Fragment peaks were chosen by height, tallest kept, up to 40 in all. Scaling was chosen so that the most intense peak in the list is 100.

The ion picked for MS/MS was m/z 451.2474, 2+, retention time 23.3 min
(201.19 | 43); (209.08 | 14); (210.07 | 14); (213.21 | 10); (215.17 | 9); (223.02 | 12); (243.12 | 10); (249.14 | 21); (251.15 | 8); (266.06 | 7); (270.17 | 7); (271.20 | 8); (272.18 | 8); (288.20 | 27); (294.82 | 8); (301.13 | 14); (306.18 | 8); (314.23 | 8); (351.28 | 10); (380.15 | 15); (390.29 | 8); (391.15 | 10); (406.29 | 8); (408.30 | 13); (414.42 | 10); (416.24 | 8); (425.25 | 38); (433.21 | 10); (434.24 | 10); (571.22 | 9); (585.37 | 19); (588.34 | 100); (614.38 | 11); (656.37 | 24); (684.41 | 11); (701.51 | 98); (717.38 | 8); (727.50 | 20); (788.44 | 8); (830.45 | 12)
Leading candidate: AELYHLR
Estimated confidence: confident, 99%
Could also be: n/a
Mods: none
Monoisotopic mass: 900.4818 Da
Explained intensity: 59%
Cleavages seen: 6 of 6
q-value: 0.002
Neutral mass: 900.480 Da
Order not shown by the fragments: none
Peak annotations: 588.34: y4, 701.51: y5, 201.19: b2, 425.25: y3, 288.20: y2, 727.50: b6, 408.30: y3-NH3, 830.45: y6, 684.41: y5-NH3, 614.38: b5, 351.28: y5(2+), 314.23: b3, 294.82: y4(2+), 271.20: y2-NH3, 270.17: y2-H2O

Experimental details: Protein cleavage by trypsin. Precursors were fragmented using HCD. The fragment scans are low resolution (about ±0.5 m/z).